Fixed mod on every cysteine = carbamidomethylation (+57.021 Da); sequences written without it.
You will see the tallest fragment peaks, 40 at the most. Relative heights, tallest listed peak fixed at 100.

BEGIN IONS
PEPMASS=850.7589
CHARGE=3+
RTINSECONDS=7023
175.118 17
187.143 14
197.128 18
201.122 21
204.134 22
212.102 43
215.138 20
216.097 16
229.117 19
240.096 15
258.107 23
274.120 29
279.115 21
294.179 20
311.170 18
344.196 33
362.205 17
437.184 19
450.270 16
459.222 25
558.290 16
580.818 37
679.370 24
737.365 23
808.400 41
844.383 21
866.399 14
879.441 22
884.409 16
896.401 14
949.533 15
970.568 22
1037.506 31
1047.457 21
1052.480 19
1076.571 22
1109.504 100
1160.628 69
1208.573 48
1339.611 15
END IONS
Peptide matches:
1) YGGPPPESVYSGAQPNVGTEIFVGK, probability 90%
Formula: C116H172N28O37
Calculated mass: 2549.2438 Da
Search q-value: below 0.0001
Neutral mass: 2549.255 Da
Stretches of unproven order: Y1-V9, Y10-Q14, P15-N16, V17-I21, F22-V23, G24-K25
Peak annotations: 204.134: y2 | 212.102: GGP internal | 216.097: SGA internal | 311.170: PNV internal | 450.270: y4 | 580.818: y11++ | 866.399: b9-H2O | 884.409: b9 | 949.533: y9 | 1160.628: y11

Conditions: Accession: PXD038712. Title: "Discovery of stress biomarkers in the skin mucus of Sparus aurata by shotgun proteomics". Species sampled: Sparus aurata. Experimental condition: material: skin mucus; treatment: hypoxia. The peptides come from proteins digested with trypsin. The data come from Q Exactive.